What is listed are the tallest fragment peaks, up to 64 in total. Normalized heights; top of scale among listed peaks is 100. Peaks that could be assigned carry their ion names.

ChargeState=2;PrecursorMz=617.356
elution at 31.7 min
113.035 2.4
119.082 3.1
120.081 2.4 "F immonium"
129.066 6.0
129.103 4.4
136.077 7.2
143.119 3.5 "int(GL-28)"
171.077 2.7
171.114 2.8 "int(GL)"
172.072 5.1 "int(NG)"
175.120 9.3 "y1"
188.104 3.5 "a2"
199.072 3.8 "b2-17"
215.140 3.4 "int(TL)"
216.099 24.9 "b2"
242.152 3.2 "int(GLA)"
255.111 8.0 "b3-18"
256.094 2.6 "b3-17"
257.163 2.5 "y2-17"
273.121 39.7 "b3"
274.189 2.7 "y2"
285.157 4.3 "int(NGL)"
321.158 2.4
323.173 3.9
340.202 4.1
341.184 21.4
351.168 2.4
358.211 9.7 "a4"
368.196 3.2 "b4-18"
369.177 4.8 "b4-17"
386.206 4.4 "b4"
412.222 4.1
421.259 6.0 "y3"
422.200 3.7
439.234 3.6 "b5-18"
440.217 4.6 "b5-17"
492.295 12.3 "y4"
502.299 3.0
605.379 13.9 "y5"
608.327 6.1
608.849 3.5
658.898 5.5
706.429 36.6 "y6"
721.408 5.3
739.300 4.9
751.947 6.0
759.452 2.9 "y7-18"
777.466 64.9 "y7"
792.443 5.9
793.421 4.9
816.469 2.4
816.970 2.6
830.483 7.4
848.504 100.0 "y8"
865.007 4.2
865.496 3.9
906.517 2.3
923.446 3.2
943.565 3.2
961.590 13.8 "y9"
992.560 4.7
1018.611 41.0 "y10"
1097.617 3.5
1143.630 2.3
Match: TNGLAATLAFVR, 99%
PTMs: none
Molecular formula: C55H92N16O16
Monoisotopic mass: 1232.6877 Da
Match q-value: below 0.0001
From protein: CRISPR type III-B/RAMP module-associated protein Cmr5 (DEACI_0429, A0A8S0WHN3)
Protein positions: 51-62
Taxon: Acididesulfobacillus acetoxydans

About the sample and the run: Material from Acididesulfobacillus acetoxydans was analysed. Sample details: strain: DSM 29876; material: cells; medium: anoxic basal medium with glycerol and yeast extract; time: mid-exponential phase; treatment: nitrate as electron acceptor (20 mM nitrate). Peptides were generated by digestion with trypsin. Instrument: Orbitrap Exploris 480, HCD.